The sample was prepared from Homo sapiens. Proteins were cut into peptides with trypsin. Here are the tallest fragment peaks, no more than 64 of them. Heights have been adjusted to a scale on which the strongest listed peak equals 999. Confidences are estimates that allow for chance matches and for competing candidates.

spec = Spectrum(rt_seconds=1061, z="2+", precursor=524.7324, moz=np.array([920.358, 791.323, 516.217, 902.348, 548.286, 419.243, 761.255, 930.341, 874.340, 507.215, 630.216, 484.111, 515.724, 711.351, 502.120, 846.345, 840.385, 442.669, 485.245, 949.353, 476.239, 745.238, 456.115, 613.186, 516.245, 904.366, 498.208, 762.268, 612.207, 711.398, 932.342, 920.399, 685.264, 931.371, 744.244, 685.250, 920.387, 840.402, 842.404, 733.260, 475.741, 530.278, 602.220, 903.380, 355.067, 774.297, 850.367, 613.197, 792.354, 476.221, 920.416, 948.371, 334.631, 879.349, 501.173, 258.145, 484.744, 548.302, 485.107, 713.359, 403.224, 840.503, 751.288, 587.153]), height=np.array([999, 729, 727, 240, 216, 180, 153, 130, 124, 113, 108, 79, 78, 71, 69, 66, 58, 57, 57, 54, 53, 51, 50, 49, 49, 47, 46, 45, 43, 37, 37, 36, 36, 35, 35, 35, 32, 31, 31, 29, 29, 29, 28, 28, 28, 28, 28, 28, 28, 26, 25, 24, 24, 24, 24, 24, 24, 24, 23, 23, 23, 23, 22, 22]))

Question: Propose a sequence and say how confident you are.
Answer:
- KEY[+79.9663]EMLR	0.99

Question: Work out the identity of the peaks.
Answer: 258.145 = b2, 419.243 = y3, 475.741 = precursor-H3PO4++, 484.111 = EY[+79.9663]E-H2O internal, 501.173 = b3, 502.120 = EY[+79.9663]E internal, 515.724 = precursor-H2O++, 516.217 = precursor-NH3++, 530.278 = y4-H2O, 548.286 = y4, 602.220 = a4, 612.207 = b4-H2O, 613.186 = b4-NH3, 630.216 = b4, 733.260 = a5, 761.255 = b5, 846.345 = a6, 874.340 = b6, 902.348 = y6-H2O, 920.358 = y6

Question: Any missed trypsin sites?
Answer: It contains 1, located after K1.

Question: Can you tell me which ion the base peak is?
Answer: The peak at m/z 920.358 belongs to y6, i.e. the last 6 residues (EYEMLR), charge 1+.

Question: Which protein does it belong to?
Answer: E3 ubiquitin-protein ligase BRE1A (RNF20, Q5VTR2), residues 450 to 456; the same sequence is also encoded elsewhere (other genes: 1).